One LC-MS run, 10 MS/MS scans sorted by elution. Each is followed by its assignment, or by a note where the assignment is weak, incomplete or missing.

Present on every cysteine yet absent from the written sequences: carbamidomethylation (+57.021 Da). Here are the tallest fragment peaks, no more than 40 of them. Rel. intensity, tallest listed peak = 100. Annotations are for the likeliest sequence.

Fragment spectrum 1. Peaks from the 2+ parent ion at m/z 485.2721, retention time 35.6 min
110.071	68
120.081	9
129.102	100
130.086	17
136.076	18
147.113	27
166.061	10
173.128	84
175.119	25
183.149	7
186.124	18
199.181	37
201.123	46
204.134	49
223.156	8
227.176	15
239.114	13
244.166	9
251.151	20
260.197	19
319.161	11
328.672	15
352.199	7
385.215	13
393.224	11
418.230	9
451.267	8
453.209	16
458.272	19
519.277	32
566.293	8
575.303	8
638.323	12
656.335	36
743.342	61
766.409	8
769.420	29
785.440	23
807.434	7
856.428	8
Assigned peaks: y1 +K = 147.11, y2 +G = 204.13, y3 +D = 319.16, y4 +V = 418.23, y5 +T = 519.28, y6 +H = 656.34, y6^2 = 328.67, y7 +I = 769.42, y7^2 = 385.22, b2 +TV = 201.12, b4 +IH = 451.27, b7 +TVD = 766.41, y1-18 = 129.10, y1-17 = 130.09, y2-18 = 186.12, y6-18 = 638.32, a2 = 173.13, internal-IH-28 = 223.16, internal-HT = 239.11, internal-IH = 251.15, internal-IHT = 352.20, internal-HTVD = 453.21, Imm-H = 110.07
Assignment: TVIHTVDGK (0.99)
Calculated monoisotopic mass: 968.5291 Da

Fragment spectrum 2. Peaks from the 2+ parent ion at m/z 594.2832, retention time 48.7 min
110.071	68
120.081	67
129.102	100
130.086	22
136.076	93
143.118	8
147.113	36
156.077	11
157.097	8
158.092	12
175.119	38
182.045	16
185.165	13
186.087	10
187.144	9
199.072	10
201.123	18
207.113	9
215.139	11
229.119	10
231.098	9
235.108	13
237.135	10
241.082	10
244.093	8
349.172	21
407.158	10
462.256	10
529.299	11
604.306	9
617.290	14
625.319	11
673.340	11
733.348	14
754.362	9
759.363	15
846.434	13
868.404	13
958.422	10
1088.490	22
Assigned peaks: y1 +K = 147.11, y3 +SD = 349.17, y4 +I = 462.26, y5 +Y = 625.32, y6 +E = 754.36, y7 +N = 868.40, y9 +GY = 1088.49, b2 +VG = 157.10, y1-17 = 130.09, a2 = 129.10, internal-IS = 201.12, internal-NE = 244.09, internal-YNE = 407.16, Imm-Y = 136.08
Assignment: VGYNEYISDK (0.99)
Calculated monoisotopic mass: 1186.5506 Da

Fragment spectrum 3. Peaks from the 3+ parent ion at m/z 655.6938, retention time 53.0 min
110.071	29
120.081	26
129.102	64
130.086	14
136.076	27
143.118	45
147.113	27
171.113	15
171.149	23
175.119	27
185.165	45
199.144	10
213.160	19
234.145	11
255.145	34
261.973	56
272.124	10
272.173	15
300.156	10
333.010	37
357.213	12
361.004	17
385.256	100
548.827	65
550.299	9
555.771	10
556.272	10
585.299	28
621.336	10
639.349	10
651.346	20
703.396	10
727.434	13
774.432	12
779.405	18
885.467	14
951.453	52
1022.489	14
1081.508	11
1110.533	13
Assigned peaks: y1 +K = 147.11, y7 = 727.43, y10^2 +KED = 550.30, b2 +GI = 171.11, b3 +E = 300.16, y1-18 = 129.10, y1-17 = 130.09, a2 = 143.12
Assignment: GIEINKPNKEDPIDAIAK (0.90)
Calculated monoisotopic mass: 1964.0579 Da

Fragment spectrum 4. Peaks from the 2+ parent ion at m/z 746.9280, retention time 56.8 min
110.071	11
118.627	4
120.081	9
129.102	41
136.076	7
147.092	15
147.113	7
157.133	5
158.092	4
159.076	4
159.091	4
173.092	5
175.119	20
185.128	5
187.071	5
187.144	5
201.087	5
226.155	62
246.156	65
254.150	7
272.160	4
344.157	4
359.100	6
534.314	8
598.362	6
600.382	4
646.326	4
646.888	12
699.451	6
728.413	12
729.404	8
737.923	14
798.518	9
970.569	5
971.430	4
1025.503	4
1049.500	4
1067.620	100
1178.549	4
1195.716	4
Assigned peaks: y1 +R = 175.12, y6 = 600.38, y7 +V = 699.45, y8 +V = 798.52, y10 +GD = 970.57, y11 +P = 1067.62, y11^2 = 534.31, y12 +K = 1195.72, y12^2 = 598.36, y13^2 +P = 646.89, b2 +EA = 201.09, y1-17 = 158.09, a2 = 173.09, p-18^2 = 737.92
Assignment: EAPKPGDVVVLVGGR (0.99)
Calculated monoisotopic mass: 1491.8409 Da

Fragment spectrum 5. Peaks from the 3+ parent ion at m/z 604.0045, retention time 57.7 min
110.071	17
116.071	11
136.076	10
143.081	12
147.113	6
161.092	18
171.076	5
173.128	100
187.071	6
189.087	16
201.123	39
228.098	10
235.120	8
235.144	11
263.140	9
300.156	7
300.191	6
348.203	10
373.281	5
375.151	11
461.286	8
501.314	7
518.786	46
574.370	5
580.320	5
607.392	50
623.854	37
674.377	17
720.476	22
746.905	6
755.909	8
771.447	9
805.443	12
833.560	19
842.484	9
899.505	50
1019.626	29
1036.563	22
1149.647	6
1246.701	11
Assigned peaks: y4 = 501.31, y7 +GNV = 771.45, y8 +A = 842.48, y9 +G = 899.51, y10 +H = 1036.56, y10^2 = 518.79, y11 +L = 1149.65, y12 +P = 1246.70, y12^2 = 623.85, y13^2 +T = 674.38, y14^2 +Y = 755.91, y15^2 +V = 805.44, b2 +SI = 201.12, b3 +V = 300.19, y14-18^2 = 746.91, a2 = 173.13, internal-VY-28 = 235.14, internal-VY = 263.14, internal-PLH = 348.20, Imm-H = 110.07, Imm-Y = 136.08
Assignment: SIVYTPLHGAGNVLVNR (0.99)
Calculated monoisotopic mass: 1808.9897 Da
Likely interfering peptide: STGEILPHLLK (2+, m/z 604.36): y1 = 147.11, b2 = 189.09, y3 = 373.28, b4 = 375.15, y5 = 607.39, y6 = 720.48, y7 = 833.56, y9 = 1019.63

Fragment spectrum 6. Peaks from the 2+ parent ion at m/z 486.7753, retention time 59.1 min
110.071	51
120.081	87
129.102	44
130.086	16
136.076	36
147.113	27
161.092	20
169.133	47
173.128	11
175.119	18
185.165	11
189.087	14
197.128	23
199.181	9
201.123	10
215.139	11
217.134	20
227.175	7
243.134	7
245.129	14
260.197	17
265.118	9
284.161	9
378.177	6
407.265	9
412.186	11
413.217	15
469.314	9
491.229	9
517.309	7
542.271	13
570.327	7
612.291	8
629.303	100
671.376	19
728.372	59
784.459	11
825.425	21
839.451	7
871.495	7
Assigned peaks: y1 +K = 147.11, y2 +I = 260.20, y3 +F = 407.27, y4 +Y = 570.33, y5 +T = 671.38, y6 +I = 784.46, y7 +S = 871.50, b2 +TS = 189.09, y1-18 = 129.10, y1-17 = 130.09, b3-18 = 284.16, a2 = 161.09, internal-TYF = 412.19, Imm-F = 120.08, Imm-Y = 136.08
Assignment: TSITYFIK (0.99)
Calculated monoisotopic mass: 971.5328 Da
Likely interfering peptide: FPVSFYGR (2+, m/z 486.75): y1 = 175.12, b2 = 245.13, y4 = 542.27, y5 = 629.30, y6 = 728.37, y7 = 825.43

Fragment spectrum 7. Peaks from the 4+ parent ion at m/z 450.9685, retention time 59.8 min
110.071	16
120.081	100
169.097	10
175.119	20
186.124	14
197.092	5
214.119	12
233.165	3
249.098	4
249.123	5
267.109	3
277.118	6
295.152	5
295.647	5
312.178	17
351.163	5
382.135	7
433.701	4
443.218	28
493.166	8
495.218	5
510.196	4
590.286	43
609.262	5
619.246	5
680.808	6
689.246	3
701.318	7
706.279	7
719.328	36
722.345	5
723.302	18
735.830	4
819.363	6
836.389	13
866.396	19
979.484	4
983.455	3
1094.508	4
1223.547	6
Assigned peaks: y1 +R = 175.12, y2 +H = 312.18, y3 +M = 443.22, y4 +F = 590.29, y4^2 = 295.65, y5 +E = 719.33, y6 +F = 866.40, y6^2 = 433.70, y7 +I = 979.48, y8 +D = 1094.51, y9 +E = 1223.55, y10^2 +H = 680.81, b2 +VN = 214.12, y2-17 = 295.15, y5-18 = 701.32, y5-18^2 = 351.16, y11-18^2 = 735.83, b2-17 = 197.09, a2 = 186.12, internal-HE-18 = 249.10, internal-FE-28 = 249.12, internal-HE = 267.11, internal-FE = 277.12, internal-HED = 382.14, internal-HEDI = 495.22, internal-QHED = 510.20, Imm-H = 110.07, Imm-F = 120.08
Assignment: VNVQHEDIFEFMHR (0.99)
Calculated monoisotopic mass: 1799.8413 Da

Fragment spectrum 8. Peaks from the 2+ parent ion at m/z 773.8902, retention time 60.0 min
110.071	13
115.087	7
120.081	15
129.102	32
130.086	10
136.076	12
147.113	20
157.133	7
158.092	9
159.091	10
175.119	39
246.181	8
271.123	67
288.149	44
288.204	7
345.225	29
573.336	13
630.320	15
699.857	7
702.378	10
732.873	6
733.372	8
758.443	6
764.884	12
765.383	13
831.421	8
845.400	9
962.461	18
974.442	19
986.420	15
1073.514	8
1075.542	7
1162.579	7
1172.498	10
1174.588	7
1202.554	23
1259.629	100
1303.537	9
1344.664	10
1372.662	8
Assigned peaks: y1 +R = 175.12, y2 +L = 288.20, y3 +G = 345.23, y5 +VE = 573.34, y6 +E = 702.38, y7 +E = 831.42, y8 +M = 962.46, y9 +I = 1075.54, y10 +S = 1162.58, y11 +P = 1259.63, y11^2 = 630.32, b2 +MR = 288.15, b7 = 845.40, b8 +E = 974.44, b9 +V = 1073.51, b10 +E = 1202.55, b12 +GL = 1372.66, y1-17 = 158.09, y12-17^2 = 699.86, b2-17 = 271.12, a12 = 1344.66, p-18^2 = 764.88, p-17^2 = 765.38
Assignment: MRPSIMEEVEGLR (0.99)
Calculated monoisotopic mass: 1545.7643 Da

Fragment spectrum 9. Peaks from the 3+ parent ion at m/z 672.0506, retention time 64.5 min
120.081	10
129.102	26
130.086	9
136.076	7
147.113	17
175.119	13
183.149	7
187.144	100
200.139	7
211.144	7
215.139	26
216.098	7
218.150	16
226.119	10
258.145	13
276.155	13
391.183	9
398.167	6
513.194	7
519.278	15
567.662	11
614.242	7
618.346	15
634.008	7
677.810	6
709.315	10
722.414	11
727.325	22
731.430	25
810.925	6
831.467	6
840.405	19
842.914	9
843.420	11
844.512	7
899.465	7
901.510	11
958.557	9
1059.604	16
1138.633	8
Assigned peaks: y1 +R = 175.12, y12^2 = 722.41, y14^3 +TR = 567.66, y6-17 = 831.47, Imm-F = 120.08
Assignment: LAETRPTAVNLFWALRR (0.60)

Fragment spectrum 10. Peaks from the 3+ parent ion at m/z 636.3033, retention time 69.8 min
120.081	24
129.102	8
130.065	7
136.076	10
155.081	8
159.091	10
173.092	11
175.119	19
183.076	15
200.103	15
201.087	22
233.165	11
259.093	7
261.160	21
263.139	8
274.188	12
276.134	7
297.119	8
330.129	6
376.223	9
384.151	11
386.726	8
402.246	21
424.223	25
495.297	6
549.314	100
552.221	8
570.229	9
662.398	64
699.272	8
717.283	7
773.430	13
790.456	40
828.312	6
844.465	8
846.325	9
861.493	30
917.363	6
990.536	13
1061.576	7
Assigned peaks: y1 +R = 175.12, y2 +V = 274.19, y3 +Q = 402.25, y4 +F = 549.31, y5 +I = 662.40, y6 +Q = 790.46, y7 +A = 861.49, y8 +E = 990.54, y9 +A = 1061.58, b2 +EA = 201.09, b6 = 717.28, b7 +E = 846.33, b8 +A = 917.36, y6-17 = 773.43, y7-17 = 844.47, b2-18 = 183.08, b3-18 = 297.12, b4-18 = 384.15, b5-18 = 570.23, b6-18 = 699.27, b7-18 = 828.31, a2 = 173.09, internal-AQ = 200.10, internal-IF-28 = 233.17, internal-EE = 259.09, internal-IF = 261.16, internal-FQ = 276.13, internal-EEA = 330.13, Imm-F = 120.08, Imm-W = 159.09
Assignment: EANSWEEAEAQIFQVR (0.99)
Calculated monoisotopic mass: 1905.8857 Da

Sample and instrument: The digesting enzyme was trypsin. Measured on Orbitrap Exploris 480 (HCD).